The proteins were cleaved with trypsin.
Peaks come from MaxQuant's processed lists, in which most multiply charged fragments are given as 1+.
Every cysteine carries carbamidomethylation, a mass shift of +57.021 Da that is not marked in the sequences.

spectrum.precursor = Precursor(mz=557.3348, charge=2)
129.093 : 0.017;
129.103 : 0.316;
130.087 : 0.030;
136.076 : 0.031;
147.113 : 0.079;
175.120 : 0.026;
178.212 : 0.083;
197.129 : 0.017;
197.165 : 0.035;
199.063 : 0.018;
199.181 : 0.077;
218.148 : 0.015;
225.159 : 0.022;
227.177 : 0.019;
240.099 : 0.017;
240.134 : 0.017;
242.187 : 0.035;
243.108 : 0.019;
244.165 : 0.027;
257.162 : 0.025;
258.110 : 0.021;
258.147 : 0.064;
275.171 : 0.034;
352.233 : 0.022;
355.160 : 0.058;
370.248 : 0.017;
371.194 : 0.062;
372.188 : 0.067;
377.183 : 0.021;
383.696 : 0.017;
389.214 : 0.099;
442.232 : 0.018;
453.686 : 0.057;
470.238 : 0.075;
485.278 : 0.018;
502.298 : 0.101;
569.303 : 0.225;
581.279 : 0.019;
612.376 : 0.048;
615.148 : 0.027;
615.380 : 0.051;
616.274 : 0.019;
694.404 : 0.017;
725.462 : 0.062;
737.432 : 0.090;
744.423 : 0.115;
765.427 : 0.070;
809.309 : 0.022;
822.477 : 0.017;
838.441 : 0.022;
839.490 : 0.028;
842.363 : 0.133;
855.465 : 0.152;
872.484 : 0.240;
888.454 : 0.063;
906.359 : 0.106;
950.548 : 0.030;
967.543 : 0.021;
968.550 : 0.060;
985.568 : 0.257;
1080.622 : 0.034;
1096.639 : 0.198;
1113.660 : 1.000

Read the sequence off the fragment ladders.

Charge 2+ and m/z 557.3348 put the neutral mass of the precursor at 1112.655 Da.

Reading the y ions from the C-terminus, with water plus a proton (19.018) as the start:
y1 147.113: +128.095 = K
y2 275.171: +128.058 = Q
y3 389.214: +114.043 = N
y4 502.298: +113.084 = L/I
y5 615.380: +113.082 = L/I
y6 744.423: +129.043 = E
y7 872.484: +128.061 = Q
y8 985.568: +113.084 = L/I
How far from the last y ion to MH+? 128.09 = K

b series | from N-terminus | start H+ (1.007):
b2 242.187: +241.180 = perhaps K + L/I (order unknown)
b3 370.248: +128.061 = Q
b5 612.376: +242.128 = perhaps E + L/I, or K + N (order unknown)
b6 725.462: +113.086 = L/I
b7 839.490: +114.028 = N
b8 967.543: +128.053 = Q
From the final b ion to the full peptide (MH+, water subtracted): 128.11 = K

Result: KLQEILNQK, 1112.655 Da (calculated). Note that the steps do not separate L from I.

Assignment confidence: 0.99
Peak identities: 129.103 -> y1-18 | 130.087 -> y1-17 | 147.113 -> y1 | 225.159 -> b2-17 | 242.187 -> b2 | 257.162 -> y2-18 | 258.147 -> y2-17 | 275.171 -> y2 | 352.233 -> b3-18 | 370.248 -> b3 | 371.194 -> LQE internal | 372.188 -> y3-17 | 389.214 -> y3 | 485.278 -> y4-17 | 502.298 -> y4 | 612.376 -> b5 | 615.380 -> y5 | 725.462 -> b6 | 744.423 -> y6 | 822.477 -> b7-17 | 839.490 -> b7 | 855.465 -> y7-17 | 872.484 -> y7 | 967.543 -> b8 | 968.550 -> y8-17 | 985.568 -> y8 | 1113.660 -> precursor